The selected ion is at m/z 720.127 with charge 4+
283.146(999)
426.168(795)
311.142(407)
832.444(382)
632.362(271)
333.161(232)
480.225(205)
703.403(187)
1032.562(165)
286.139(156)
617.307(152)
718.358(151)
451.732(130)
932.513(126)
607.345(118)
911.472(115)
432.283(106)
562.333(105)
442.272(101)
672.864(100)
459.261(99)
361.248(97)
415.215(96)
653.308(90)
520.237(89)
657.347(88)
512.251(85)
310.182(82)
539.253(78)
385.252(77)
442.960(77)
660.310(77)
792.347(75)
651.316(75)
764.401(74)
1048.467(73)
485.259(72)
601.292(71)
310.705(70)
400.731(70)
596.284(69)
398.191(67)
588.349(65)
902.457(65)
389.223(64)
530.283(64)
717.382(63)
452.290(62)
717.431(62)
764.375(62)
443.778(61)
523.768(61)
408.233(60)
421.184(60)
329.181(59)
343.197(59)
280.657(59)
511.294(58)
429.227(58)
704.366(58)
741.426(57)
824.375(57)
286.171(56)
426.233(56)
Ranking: {"YFDLGVLHRDATDDKVTVEAAEATLK": "strong, 90%"}
Modifications: none
Monoisotopic mass: 2876.4556 Da
Explained intensity: 46%
Backbone bonds with an ion: 9 of 25
Ion assignments: a2 = 283.146; b3 = 426.168; b2 = 311.142; y8 = 832.444; y6 = 632.362; y7 = 703.403; y10 = 1032.562; internal DLG = 286.139; y4 = 432.283; y3 = 361.248; b4 = 539.253; y7-H2O++ = 343.197

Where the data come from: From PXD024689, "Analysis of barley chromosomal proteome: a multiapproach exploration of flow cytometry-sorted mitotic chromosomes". The biological source of the sample is Hordeum vulgare. Proteins were subjected to digestion with trypsin. The peptides were measured on maXis.